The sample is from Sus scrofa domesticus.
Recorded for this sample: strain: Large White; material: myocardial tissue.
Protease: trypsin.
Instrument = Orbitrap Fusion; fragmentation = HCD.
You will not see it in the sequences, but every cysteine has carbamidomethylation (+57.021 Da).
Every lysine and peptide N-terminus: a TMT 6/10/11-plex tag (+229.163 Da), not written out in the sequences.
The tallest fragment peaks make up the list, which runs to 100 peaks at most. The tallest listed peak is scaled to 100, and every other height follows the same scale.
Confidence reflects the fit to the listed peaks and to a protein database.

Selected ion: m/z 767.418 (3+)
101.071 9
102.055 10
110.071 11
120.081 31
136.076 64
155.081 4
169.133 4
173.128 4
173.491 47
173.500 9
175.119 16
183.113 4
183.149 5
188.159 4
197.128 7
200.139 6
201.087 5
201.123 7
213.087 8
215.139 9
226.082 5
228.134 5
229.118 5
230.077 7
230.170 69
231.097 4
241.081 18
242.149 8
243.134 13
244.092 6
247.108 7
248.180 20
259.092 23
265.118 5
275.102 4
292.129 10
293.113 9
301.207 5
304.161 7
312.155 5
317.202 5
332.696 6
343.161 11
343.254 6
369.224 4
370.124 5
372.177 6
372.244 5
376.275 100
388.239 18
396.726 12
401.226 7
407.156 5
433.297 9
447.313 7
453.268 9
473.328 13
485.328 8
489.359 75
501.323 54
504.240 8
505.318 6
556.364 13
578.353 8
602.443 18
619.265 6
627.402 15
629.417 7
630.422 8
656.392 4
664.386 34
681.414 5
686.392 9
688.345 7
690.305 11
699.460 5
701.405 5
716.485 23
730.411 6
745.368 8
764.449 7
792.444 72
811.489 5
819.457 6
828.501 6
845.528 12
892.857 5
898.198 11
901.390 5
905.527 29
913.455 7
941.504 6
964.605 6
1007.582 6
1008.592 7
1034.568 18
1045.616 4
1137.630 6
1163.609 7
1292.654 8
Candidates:
1) SAIYQLEEEYENLLK (confidence 0.99)
Modifications: only the fixed ones
Explained intensity: 62%
Backbone bonds with an ion: 14 of 14
Assigned peaks: immonium Q (101.071), immonium E (102.055), immonium Y (136.076), int NL-CO (200.139), int LE-CO (215.139), int EN-H2O (226.082), int NL (228.134), intact tag (230.170), int EE-CO (231.097), int EE-H2O (241.081), int QL (242.149), int LE (243.134), int EN (244.092), int EE (259.092), int EY-CO (265.118), int EY-H2O (275.102), int YQ (292.129), int EY (293.113), b1 (317.202), int LEE (372.177), y1 (376.275), b2 (388.239), int YEN (407.156), a3 (473.328), y2 (489.359), b3 (501.323), y3 (602.443), b4 (664.386), y4-NH3 (699.460), y4 (716.485), a5 (764.449), b5 (792.444), y5-NH3 (828.501), y5 (845.528), b6 (905.527), y6 (1008.592), b7 (1034.568), y7 (1137.630), b8 (1163.609), b9 (1292.654)